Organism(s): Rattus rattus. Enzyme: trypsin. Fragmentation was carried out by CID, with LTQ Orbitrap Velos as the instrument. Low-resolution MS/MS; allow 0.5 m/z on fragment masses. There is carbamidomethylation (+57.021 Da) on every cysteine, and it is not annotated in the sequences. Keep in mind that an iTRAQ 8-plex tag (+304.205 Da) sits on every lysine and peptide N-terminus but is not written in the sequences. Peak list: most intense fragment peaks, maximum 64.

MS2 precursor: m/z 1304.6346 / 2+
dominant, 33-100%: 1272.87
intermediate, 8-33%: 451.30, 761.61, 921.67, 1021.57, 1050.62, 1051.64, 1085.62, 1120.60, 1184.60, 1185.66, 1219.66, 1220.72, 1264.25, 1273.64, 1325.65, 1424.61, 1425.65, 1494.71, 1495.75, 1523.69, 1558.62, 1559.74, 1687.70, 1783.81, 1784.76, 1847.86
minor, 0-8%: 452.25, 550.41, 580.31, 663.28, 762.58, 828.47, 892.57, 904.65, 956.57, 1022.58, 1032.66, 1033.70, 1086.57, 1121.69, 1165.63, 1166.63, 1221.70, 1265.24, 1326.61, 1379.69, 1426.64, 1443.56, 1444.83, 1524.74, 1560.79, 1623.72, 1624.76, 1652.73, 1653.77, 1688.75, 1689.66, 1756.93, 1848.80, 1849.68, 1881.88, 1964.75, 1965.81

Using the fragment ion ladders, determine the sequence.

The precursor ion (m/z 1304.6346, charge 2+) has a neutral mass of 2607.255 Da.

y ladder, read from the C-terminal end, beginning with water plus a proton (19.018):
y1 451.30: +432.28 = K(+304.21)
y2 550.41: +99.11 = V
y4 761.61: +211.20 = perhaps N + P (order unknown)
y5 921.67: +160.06 = C(+57.02)
y6 1050.62: +128.95 = E
y7 1165.63: +115.01 = D
y8 1325.65: +160.02 = C(+57.02)
y9 1424.61: +98.96 = V
y10 1523.69: +99.08 = V
y11 1652.73: +129.04 = E
y13 1881.88: +229.15 = perhaps D + N, or Q + T (order unknown)
End of the y ladder to MH+: 726.38 = a gap that this step does not resolve

b ions read from the N-terminal end; the starting point is a proton (1.007):
b2 580.31: +579.30 = perhaps C(+57.02) + D, or F + Q, or M(+15.99) + Q, after taking off the terminal +304.21 (order unknown)
b4 828.47: +248.16 = perhaps F + T, or M(+15.99) + T (order unknown)
b5 956.57: +128.10 = Q
b6 1085.62: +129.05 = E
b7 1184.60: +98.98 = V
b9 1443.56: +258.96 = perhaps C(+57.02) + V, or M + Q (order unknown)
b10 1558.62: +115.06 = D
b11 1687.70: +129.08 = E
b12 1847.86: +160.16 = C(+57.02)

Given the precursor mass, the b ion at 580.31 and the y ion at 1881.88 break bonds that are 147.08 apart: perhaps F, or M(+15.99)
Given the precursor mass, the b ion at 828.47 and the y ion at 1881.88 break bonds that are 101.08 apart: T

These singly charged ions give only part of the sequence: (579.30 Da)(147.08 Da)TQEVVCDEC(211.20 Da)VK.

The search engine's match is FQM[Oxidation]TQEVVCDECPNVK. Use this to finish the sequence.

[iTRAQ8plex]-FQ accounts for the 579.30 gap (calc. 579.332).
M[Oxidation] accounts for the 147.08 gap (calc. 147.035).
PN accounts for the 211.20 gap (calc. 211.096).
Whole peptide: calculated 2607.259 Da, measured 2607.255.

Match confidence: confident, 99%
Ions assigned:
- 451.30: y1
- 550.41: y2
- 580.31: b2
- 663.28: y8^2
- 761.61: y4
- 828.47: b4
- 904.65: y5-NH3
- 921.67: y5
- 956.57: b5
- 1032.66: y6-H2O
- 1050.62: y6
- 1051.64: y6 13C
- 1085.62: b6
- 1086.57: b6 13C
- 1165.63: y7
- 1184.60: b7
- 1185.66: b7 13C
- 1325.65: y8
- 1326.61: y8 13C
- 1424.61: y9
- 1443.56: b9
- 1523.69: y10
- 1524.74: y10 13C
- 1558.62: b10
- 1559.74: b10 13C
- 1652.73: y11
- 1653.77: y11 13C
- 1687.70: b11
- 1688.75: b11 13C
- 1847.86: b12
- 1848.80: b12 13C
- 1881.88: y13